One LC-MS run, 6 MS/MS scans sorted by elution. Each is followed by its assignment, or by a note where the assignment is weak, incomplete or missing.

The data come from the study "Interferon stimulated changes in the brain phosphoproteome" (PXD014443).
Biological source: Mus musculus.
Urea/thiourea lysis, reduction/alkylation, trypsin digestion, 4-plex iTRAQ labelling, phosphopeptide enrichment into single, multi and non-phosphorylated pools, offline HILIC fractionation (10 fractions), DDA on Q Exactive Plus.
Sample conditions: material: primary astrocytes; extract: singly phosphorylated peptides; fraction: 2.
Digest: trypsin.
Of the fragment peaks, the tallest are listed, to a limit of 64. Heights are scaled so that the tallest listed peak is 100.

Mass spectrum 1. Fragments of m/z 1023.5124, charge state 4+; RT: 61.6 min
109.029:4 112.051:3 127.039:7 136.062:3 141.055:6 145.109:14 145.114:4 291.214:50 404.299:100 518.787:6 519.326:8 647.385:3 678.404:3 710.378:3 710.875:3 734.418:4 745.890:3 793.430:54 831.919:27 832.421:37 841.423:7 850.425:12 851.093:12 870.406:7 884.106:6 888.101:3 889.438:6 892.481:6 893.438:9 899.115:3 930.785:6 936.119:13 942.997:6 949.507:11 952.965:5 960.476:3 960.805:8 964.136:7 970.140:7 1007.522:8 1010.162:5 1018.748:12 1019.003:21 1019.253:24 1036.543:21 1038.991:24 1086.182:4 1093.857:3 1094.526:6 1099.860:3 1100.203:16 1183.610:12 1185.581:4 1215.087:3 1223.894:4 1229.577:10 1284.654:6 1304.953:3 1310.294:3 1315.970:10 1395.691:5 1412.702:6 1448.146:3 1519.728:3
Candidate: (+144.10)-SSSK(+144.10)DSRPSQAAGDNQGDEAK(+144.10)EQTFSGGTSQDIK(+144.10) picked at isotope +1 [98%]
Mods: an iTRAQ 4-plex tag on the N-terminus, an iTRAQ 4-plex tag on K4, an iTRAQ 4-plex tag on K21 and an iTRAQ 4-plex tag on K34; Formula: C156[13C]12H273N49[15N]4O65; Source protein: Thyroid hormone receptor-associated protein 3 (Thrap3, Q569Z6); Protein positions: 182-215; Organism: Mus musculus; Neutral mass: 4090.020 Da (M+1 peak)
Labelled peaks: 291.214: y1+, 404.299: y2+, 519.326: y3+, 647.385: y4+, 734.418: y5+, 892.481: y7+, 949.507: y8+, 1183.610: y10+, 1284.654: y11+, 1412.702: y12+, 942.997: y15++, 1007.522: y16++, 1099.860: y29+++, 678.404: b4+, 793.430: b5+, 518.787: b7++, 710.378: b11++, 745.890: b12++, 831.919: b14++, 952.965: b16++, 1038.991: b18++, 850.425: b21+++, 893.438: b22+++, 936.119: b23+++, 1229.577: b32+++, 1395.691: y12-NH3+, 1018.748: precursor-H2O++++, 1019.003: precursor-NH3++++, 145.109: tag ion, 710.875: b11++ 13C, 832.421: b14++ 13C, 1019.253: precursor-NH3++++ 13C, 1100.203: y29+++ 13C

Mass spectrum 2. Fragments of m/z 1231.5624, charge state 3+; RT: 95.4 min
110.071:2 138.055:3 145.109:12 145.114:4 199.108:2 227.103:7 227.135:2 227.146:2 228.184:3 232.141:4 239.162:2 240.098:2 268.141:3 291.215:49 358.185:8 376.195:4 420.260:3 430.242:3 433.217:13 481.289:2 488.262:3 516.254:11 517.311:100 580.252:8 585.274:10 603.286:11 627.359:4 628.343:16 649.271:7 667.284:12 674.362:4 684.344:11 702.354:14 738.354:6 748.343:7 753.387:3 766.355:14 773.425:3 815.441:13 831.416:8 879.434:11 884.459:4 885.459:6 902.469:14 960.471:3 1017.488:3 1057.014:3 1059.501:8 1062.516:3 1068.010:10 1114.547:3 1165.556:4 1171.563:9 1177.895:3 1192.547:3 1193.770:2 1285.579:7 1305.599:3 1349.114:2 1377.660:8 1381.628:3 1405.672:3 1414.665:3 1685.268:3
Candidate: (+144.10)-SGSGM(+15.99)SVIS(+79.97)SSSVDQRLPEEPSSEDEQQPEK(+144.10) picked at isotope +2 [20%]; else (+144.10)-SGSGM(+15.99)SVISS(+79.97)SSVDQRLPEEPSSEDEQQPEK(+144.10) picked at isotope +2 [15%]; else (+144.10)-SGSGM(+15.99)SVISSSSVDQRLPEEPSS(+79.97)EDEQQPEK(+144.10) picked at isotope +2 [15%]; else (+144.10)-SGSGM(+15.99)SVISSSSVDQRLPEEPS(+79.97)SEDEQQPEK(+144.10) picked at isotope +2 [15%]
Neutral mass: 3691.665 Da (M+2 peak)
Labelled peaks (first sequence): 291.215: y1+, 420.260: y2+, 517.311: y3+, 773.425: y5+, 902.469: y6+, 1017.488: y7+, 232.141: b1+, 376.195: b3+, 433.217: b4+, 580.252: b5+, 667.284: b6+, 766.355: b7+, 879.434: b8+, 627.359: y4-H2O+, 628.343: y4-NH3+, 884.459: y6-H2O+, 358.185: b3-H2O+, 516.254: b5-CH4SO+, 603.286: b6-CH4SO+, 649.271: b6-H2O+, 702.354: b7-CH4SO+, 748.343: b7-H2O+, 815.441: b8-CH4SO+, 738.354: a7+, 199.108: int. PE-CO, 227.103: int. PE, 145.109: tag ion, 885.459: y6-H2O+ 13C

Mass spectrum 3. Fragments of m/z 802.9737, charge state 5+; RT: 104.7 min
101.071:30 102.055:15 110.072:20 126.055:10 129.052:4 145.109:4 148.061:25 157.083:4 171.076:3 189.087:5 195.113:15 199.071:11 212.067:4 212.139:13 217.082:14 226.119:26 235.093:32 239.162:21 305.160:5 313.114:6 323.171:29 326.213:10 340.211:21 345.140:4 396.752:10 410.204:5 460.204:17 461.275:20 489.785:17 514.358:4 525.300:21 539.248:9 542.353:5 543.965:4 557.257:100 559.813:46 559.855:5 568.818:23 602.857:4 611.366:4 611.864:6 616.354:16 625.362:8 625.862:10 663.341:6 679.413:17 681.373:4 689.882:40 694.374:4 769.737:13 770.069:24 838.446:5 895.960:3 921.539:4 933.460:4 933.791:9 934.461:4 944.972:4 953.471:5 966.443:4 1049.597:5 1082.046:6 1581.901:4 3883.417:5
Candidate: (+144.10)-RQLHIEGASLELS(+79.97)DDDTESK(+144.10)TSDVNDTQPPQSE picked at isotope +1 [80%]; else (+144.10)-RQLHIEGASLELS(+79.97)DDDTESK(+144.10)TSDVN(+0.98)DTQPPQSE [15%]
Source protein: Myosin-10 (Myh10, Q61879); Protein positions: 1944-1976; Organism: Mus musculus; Neutral mass: 4009.832 Da (M+1 peak)
Labelled peaks (first sequence): 148.061: y1+, 235.093: y2+, 460.204: y4+, 557.257: y5+, 542.353: b3+, 679.413: b4+, 340.211: b4++, 396.752: b5++, 921.539: b6+, 461.275: b6++, 489.785: b7++, 1049.597: b8+, 525.300: b8++, 568.818: b9++, 625.362: b10++, 689.882: b11++, 217.082: y2-H2O+, 345.140: y3-H2O+, 539.248: y5-H2O+, 559.813: b9-H2O++, 616.354: b10-H2O++, 681.373: b11-NH3++, 838.446: b14-H3PO4++, 895.960: b15-H3PO4++, 953.471: b16-H3PO4++, 514.358: a3+, 171.076: int. TS-H2O, 189.087: int. TS, 195.113: int. PP, 226.119: int. QP, 323.171: int. QPP, 410.204: int. PPQS, 101.071: Q immonium, 102.055: E immonium, 110.072: H immonium, 145.109: tag ion, 625.862: b10++ 13C

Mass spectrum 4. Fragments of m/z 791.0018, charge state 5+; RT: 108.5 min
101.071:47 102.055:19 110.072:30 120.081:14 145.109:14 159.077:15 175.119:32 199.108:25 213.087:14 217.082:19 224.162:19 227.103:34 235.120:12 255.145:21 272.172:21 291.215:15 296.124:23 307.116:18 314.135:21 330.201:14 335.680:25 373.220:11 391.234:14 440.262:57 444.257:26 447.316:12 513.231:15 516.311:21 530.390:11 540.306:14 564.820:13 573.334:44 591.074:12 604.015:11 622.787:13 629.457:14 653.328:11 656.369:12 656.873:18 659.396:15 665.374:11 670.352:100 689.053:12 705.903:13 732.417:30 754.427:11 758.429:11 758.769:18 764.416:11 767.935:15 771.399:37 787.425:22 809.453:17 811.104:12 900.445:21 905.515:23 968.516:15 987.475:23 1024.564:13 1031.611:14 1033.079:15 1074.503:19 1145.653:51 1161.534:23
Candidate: (+144.10)-LK(+144.10)VSWENPS(+79.97)PEK(+144.10)PSAPESAQLSSSETPEATPR picked at isotope +2 [80%]; else (+144.10)-LK(+144.10)VSWENPSPEK(+144.10)PS(+79.97)APESAQLSSSETPEATPR picked at isotope +2 [10%]
Source protein: Pleckstrin homology domain-containing family O member 2 (Plekho2, Q8K124); Protein positions: 271-302; Organism: Mus musculus; Neutral mass: 3949.973 Da (M+2 peak)
Labelled peaks (first sequence): 175.119: y1+, 272.172: y2+, 373.220: y3+, 444.257: y4+, 670.352: y6+, 335.680: y6++, 771.399: y7+, 900.445: y8+, 987.475: y9+, 1074.503: y10+, 1161.534: y11+, 530.390: b2+, 629.457: b3+, 1031.611: b6+, 516.311: b6++, 1145.653: b7+, 573.334: b7++, 255.145: y2-NH3+, 653.328: y6-NH3+, 564.820: b7-NH3++, 656.369: b9-H3PO4++, 905.515: b12-H3PO4++, 1033.079: b15-H3PO4++, 159.077: int. SA, 199.108: int. TP, 217.082: int. ES, 227.103: int. PE, 296.124: int. PES-H2O, 314.135: int. PES, 513.231: int. PESAQ, 754.427: int. PEK(+144.10)PSA, 101.071: Q immonium, 102.055: E immonium, 145.109: tag ion, 656.873: b9-H3PO4++ 13C

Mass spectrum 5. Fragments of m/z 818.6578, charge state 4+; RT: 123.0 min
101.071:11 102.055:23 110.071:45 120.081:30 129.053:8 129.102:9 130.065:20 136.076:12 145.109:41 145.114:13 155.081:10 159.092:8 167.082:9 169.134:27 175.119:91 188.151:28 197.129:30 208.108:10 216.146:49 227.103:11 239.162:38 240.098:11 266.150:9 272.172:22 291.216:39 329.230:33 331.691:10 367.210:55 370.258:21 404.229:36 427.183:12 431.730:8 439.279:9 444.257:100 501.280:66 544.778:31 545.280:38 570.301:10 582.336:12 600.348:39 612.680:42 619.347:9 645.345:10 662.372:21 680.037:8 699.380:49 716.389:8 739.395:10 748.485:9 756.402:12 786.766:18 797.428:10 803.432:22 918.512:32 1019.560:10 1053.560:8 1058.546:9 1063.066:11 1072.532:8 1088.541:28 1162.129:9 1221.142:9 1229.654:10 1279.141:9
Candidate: (+144.10)-ALN(+0.98)GVS(+79.97)S(+79.97)PVSSNPK(+144.10)SPVLPEEAPFSRR [90%]
Mods: an iTRAQ 4-plex tag on the N-terminus, deamidation on N3, phosphorylation on S6, phosphorylation on S7 and an iTRAQ 4-plex tag on K14; Formula: C131[13C]6H225N37[15N]2O49P2; Source protein: Protein phosphatase 1 regulatory subunit 12C (Ppp1r12c, Q3UMT1); Protein positions: 397-423; Organism: Mus musculus; Neutral mass: 3270.602 Da
Labelled peaks: 175.119: y1+, 662.372: y5+, 331.691: y5++, 367.210: y6++, 431.730: y7++, 1088.541: y9+, 544.778: y9++, 699.380: y12++, 216.146: b1+, 329.230: b2+, 444.257: b3+, 501.280: b4+, 600.348: b5+, 645.345: y5-NH3+, 716.389: y6-NH3+, 918.512: y15-H2O++, 1063.066: y18-NH3++, 582.336: b5-H2O+, 188.151: a1+, 169.134: int. PV-CO, 197.129: int. PV, 227.103: int. PE, 370.258: int. PK(+144.10), 427.183: int. PEEA, 102.055: E immonium, 120.081: F immonium, 145.109: tag ion, 545.280: y9++ 13C

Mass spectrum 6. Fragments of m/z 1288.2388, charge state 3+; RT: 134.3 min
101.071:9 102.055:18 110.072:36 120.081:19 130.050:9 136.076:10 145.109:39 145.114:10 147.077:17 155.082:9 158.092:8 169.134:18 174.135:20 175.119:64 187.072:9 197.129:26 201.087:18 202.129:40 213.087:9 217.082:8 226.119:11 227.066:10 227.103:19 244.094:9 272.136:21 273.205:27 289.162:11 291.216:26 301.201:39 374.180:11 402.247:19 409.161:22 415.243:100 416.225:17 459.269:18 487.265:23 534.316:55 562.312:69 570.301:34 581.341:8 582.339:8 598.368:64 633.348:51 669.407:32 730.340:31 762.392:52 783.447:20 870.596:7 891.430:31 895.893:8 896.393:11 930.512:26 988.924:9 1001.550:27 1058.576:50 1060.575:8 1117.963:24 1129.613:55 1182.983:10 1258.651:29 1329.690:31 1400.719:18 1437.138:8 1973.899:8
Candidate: (+144.10)-GVNFAEEPMRSDS(+79.97)EN(+0.98)GEEEEAAEAGAFNAPVINR picked at isotope +1 [85%]
Mods: an iTRAQ 4-plex tag on the N-terminus, phosphorylation on S13 and deamidation on N15; Formula: C155[13C]3H242N44[15N]O64PS; Source protein: cAMP-dependent protein kinase type II-beta regulatory subunit (Prkar2b, P31324); Protein positions: 73-106; Organism: Mus musculus; Neutral mass: 3861.695 Da (M+1 peak)
Labelled peaks: 175.119: y1+, 289.162: y2+, 402.247: y3+, 598.368: y5+, 669.407: y6+, 783.447: y7+, 930.512: y8+, 1001.550: y9+, 1058.576: y10+, 1129.613: y11+, 1258.651: y12+, 1329.690: y13+, 1400.719: y14+, 1973.899: y19+, 202.129: b1+, 301.201: b2+, 415.243: b3+, 562.312: b4+, 633.348: b5+, 762.392: b6+, 891.430: b7+, 158.092: y1-NH3+, 272.136: y2-NH3+, 581.341: y5-NH3+, 1437.138: y27-H3PO4++, 730.340: b12-H2O++, 895.893: b15-H3PO4++, 988.924: b17-H3PO4++, 1117.963: b19-H3PO4++, 174.135: a1+, 273.205: a2+, 534.316: a4+, 169.134: int. PV-CO, 187.072: int. GE, 197.129: int. PV, 201.087: int. AE, 227.103: int. EP, 102.055: E immonium, 120.081: F immonium, 145.109: tag ion, 582.339: y5-NH3+ 13C, 896.393: b15-H3PO4++ 13C